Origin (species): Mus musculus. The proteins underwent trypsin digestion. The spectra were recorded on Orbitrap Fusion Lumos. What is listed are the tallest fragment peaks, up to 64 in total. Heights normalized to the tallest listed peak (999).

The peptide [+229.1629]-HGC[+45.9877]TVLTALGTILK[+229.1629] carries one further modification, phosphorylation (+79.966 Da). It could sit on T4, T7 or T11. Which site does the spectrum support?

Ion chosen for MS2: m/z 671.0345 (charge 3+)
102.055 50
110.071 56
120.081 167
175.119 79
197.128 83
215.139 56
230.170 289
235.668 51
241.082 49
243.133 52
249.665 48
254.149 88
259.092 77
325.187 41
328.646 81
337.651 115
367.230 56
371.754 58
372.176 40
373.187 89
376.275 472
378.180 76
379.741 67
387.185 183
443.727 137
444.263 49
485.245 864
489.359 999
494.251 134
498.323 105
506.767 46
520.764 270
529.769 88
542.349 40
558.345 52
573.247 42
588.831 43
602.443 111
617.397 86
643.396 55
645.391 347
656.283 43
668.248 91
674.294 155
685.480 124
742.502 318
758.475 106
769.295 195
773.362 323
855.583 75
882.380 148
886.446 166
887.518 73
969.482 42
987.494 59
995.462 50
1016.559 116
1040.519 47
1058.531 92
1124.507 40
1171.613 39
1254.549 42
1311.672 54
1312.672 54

Localized to T11: [+229.1629]-HGC[+45.9877]TVLTALGT[+79.9663]ILK[+229.1629]. Looking at b7²⁺ at 494.251, b8²⁺ at 529.769 and b8 at 1058.531, the match is with T11, not with T7. Putting the modification on T11 matches b5²⁺ at 387.185, b5 at 773.362 and b6 at 886.446; putting it on T4 does not.

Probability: 99%
What each peak is: 489.36 = y2 | 485.25 = b7-H2O²⁺ | 376.28 = y1 | 773.36 = b5 | 742.50 = y5-H3PO4 | 230.17 = tag ion | 520.76 = b8-H2O²⁺ | 387.19 = b5²⁺ | 886.45 = b6 | 674.29 = b4 | 443.73 = b6²⁺ | 494.25 = b7²⁺ | 685.48 = y4-H3PO4 | 337.65 = b4²⁺ | 602.44 = y3 | 1058.53 = b8 | 529.77 = b8²⁺ | 197.13 = int. LT-H2O | 328.65 = b4-H2O²⁺ | 378.18 = b5-H2O²⁺ | 855.58 = y6-H3PO4 | 987.49 = b7 | 371.75 = y5-H3PO4²⁺ | 110.07 = immonium H | 367.23 = b1 | 215.14 = int. LT | 1312.67 = b11-H3PO4 iso1 | 1311.67 = b11-H3PO4 | 1040.52 = b8-H2O | 656.28 = b4-H2O | 573.25 = b3 | 969.48 = b7-H2O | 1171.61 = b9